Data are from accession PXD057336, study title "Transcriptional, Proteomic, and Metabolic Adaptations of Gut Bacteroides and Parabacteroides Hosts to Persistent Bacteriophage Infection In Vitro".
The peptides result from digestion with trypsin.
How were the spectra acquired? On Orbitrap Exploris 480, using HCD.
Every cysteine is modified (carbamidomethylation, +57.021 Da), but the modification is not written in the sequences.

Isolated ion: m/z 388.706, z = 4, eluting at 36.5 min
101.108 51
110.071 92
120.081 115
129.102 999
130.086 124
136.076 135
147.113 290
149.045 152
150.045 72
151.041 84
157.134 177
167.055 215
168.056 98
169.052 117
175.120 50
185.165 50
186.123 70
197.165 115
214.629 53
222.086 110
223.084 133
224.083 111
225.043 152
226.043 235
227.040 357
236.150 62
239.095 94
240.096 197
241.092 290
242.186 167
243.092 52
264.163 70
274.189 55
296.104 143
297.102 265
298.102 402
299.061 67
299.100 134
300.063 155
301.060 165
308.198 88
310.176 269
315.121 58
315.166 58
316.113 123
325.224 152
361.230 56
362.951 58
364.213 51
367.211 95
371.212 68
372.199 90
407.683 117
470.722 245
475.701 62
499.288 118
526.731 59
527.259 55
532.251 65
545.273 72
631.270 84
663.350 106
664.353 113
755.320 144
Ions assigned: 147.113 = y1, 310.176 = y2, 755.320 = y6, 470.722 = y8++, 527.259 = y9++, 214.629 = b4++, 499.288 = b5, 129.102 = y1-H2O, 130.086 = y1-NH3, 157.134 = a2, 101.108 = K immonium, 136.076 = Y immonium
Suggested sequence: AIKN[Deamidated]ALGKDQSDYK 0.85
PTMs: deamidation on N4
Molecular formula: C67H110N18O24
Calculated monoisotopic mass: 1550.7940 Da
Share of listed intensity explained: 30%
Stretches of unproven order: A1-N4, G7-K8, D9-D12